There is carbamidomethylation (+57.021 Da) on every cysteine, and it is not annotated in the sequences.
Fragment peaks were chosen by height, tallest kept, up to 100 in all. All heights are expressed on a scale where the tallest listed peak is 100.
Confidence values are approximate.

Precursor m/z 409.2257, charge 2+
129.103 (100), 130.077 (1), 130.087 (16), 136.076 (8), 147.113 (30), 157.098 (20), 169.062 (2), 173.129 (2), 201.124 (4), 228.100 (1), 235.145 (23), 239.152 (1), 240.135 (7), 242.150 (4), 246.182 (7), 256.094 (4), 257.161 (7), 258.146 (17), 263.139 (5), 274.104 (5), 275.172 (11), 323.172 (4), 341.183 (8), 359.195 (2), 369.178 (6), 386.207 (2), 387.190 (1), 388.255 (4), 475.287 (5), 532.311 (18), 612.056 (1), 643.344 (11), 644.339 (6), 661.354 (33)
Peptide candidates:
1) GVEGSLQK [0.99]
Formula: C34H60N10O13 | Theoretical neutral mass: 816.4341 Da | Error: +3.3 ppm | Matched intensity: 78%
Peak identities: 129.103 [a2], 130.087 [y1-NH3], 147.113 [y1], 157.098 [b2], 173.129 [internal SL-CO], 201.124 [internal SL], 242.150 [internal LQ], 256.094 [internal EGS-H2O], 257.161 [y2-H2O], 258.146 [a3], 274.104 [internal EGS], 275.172 [y2], 386.207 [internal GSLQ], 387.190 [internal EGSL], 388.255 [y3], 475.287 [y4], 532.311 [y5], 643.344 [y6-H2O], 661.354 [y6]

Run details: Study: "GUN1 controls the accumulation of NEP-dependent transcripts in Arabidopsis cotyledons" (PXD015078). The material is from Arabidopsis thaliana. Soluble protein extracts from 6-day-old seedlings grown on plates with or without the plastid translation inhibitor lincomycin were analysed by DDA proteomics to find chloroplast transit peptide fragments. Wild type and gun1 mutants were compared; the runs here are wild type (Col-0) only. Sample conditions: strain: Col-0; genotype: wild type; material: seedlings (cotyledons); treatment: none (no lincomycin); time: 6 days after sowing; extract: soluble protein fraction. Protein cleavage by trypsin. Tandem mass spectra were obtained on Q Exactive.